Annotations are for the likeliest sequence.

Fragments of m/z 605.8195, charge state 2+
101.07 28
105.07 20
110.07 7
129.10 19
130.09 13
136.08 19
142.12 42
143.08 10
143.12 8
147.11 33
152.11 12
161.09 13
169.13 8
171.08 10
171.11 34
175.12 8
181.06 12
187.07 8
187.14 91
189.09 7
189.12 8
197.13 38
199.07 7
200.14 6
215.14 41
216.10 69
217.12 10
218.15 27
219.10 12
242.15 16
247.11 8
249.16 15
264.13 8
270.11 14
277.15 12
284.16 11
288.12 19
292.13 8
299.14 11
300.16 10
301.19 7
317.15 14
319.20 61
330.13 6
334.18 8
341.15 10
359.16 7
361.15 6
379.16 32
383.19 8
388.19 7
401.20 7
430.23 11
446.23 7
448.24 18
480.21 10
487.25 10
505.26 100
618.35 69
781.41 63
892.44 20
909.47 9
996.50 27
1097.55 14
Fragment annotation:
| m/z | ion |
|---|---|
| 147.11 | y(1) +K |
| 218.15 | y(2) +A |
| 319.20 | y(3) +T |
| 448.24 | y(4) +E |
| 505.26 | y(5) +G |
| 618.35 | y(6) +L |
| 781.41 | y(7) +Y |
| 909.47 | y(8) +Q |
| 996.50 | y(9) +S |
| 1097.55 | y(10) +T |
| 215.14 | b(2) +IT |
| 430.23 | b(4) +SQ |
| 892.44 | b(8) |
| 129.10 | y(1)-H2O |
| 130.09 | y(1)-NH3 |
| 200.14 | y(2)-H2O |
| 301.19 | y(3)-H2O |
| 487.25 | y(5)-H2O |
| 446.23 | y(8)-H2O^2 |
| 197.13 | b(2)-H2O |
| 284.16 | b(3)-H2O |
| 187.14 | a(2) |
| 143.12 | int. LG-CO |
| 161.09 | int. TS-CO |
| 171.08 | int. TS-H2O |
| 171.11 | int. LG |
| 187.07 | int. GE |
| 189.09 | int. TS |
| 216.10 | int. SQ |
| 249.16 | int. YL-CO |
| 264.13 | int. QY-CO |
| 270.11 | int. GET-H2O |
| 277.15 | int. YL |
| 288.12 | int. GET |
| 292.13 | int. QY |
| 299.14 | int. TSQ-H2O |
| 300.16 | int. LGE |
| 317.15 | int. TSQ |
| 334.18 | int. YLG |
| 359.16 | int. GETA |
| 361.15 | int. SQY-H2O |
| 379.16 | int. SQY |
| 401.20 | int. LGET |
| 480.21 | int. TSQY |
| 101.07 | imm Q |
| 136.08 | imm Y |
Best candidate: ITSQYLGETAK
Estimated confidence: confident, 99%
PTMs: none
Molecular formula: C53H87N13O19
Error: +0.3 ppm
Share of listed intensity explained: 84%
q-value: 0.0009

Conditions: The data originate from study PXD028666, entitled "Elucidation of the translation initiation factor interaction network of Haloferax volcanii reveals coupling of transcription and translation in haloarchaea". Source organism: Haloferax volcanii. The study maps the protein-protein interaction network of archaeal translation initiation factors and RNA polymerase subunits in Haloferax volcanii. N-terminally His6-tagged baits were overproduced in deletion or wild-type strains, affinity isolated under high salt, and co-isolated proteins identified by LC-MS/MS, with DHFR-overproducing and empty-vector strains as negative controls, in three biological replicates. The sample: material: cytoplasmic extract, nickel affinity eluate; extract: His6-tag co-affinity isolation, tryptic digest. The protein sample was treated with trypsin for digestion. Peptides were fragmented with HCD and the spectra were recorded on LTQ Orbitrap Velos.